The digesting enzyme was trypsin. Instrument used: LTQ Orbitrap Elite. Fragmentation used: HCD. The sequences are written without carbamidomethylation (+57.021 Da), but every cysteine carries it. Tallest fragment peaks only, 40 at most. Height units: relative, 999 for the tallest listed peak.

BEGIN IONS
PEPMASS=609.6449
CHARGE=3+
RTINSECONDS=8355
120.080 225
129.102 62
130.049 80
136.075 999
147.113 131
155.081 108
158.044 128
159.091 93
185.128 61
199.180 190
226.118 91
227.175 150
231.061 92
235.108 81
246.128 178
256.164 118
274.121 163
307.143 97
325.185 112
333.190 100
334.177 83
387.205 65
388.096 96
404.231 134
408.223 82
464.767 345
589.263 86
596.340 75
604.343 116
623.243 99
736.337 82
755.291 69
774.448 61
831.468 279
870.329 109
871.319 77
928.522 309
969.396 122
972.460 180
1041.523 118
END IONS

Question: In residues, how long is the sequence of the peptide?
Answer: The peptide is 16 residues long.

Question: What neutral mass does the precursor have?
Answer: It comes to 1825.913 Da, via (m/z − 1.00728) × 3.

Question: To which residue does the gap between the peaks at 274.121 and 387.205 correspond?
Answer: Subtraction gives 113.084, which matches the residue mass of leucine or isoleucine (L/I) (113.084).

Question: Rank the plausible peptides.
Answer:
1. CLISDFYPGAVTVAWK [0.99]

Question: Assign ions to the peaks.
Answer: 136.075: imm Y | 464.767: y_9^2+ | 928.522: y_9 | 831.468: y_8 | 120.080: imm F | 199.180: int. LI-28 | 246.128: a_2 | 274.121: b_2 | 227.175: int. LI | 404.231: y_3 | 147.113: y_1 | 604.343: y_5 | 325.185: int. PGAV | 155.081: int. PG | 333.190: y_2 | 159.091: imm W | 226.118: int. PGA | 589.263: b_5 | 736.337: b_6 | 387.205: b_3 | 129.102: y_1-18 | 774.448: y_7

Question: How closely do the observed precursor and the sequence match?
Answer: Theoretical m/z 609.6430; mass error +3.0 ppm.

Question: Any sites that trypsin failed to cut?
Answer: It has none.

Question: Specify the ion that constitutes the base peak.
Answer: The signal at m/z 136.075 is annotated imm Y: the immonium ion of tyrosine.

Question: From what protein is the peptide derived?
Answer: Immunoglobulin lambda-1 light chain (P0DOX8), residues 138 to 153; it is shared, with other genes numbering 4.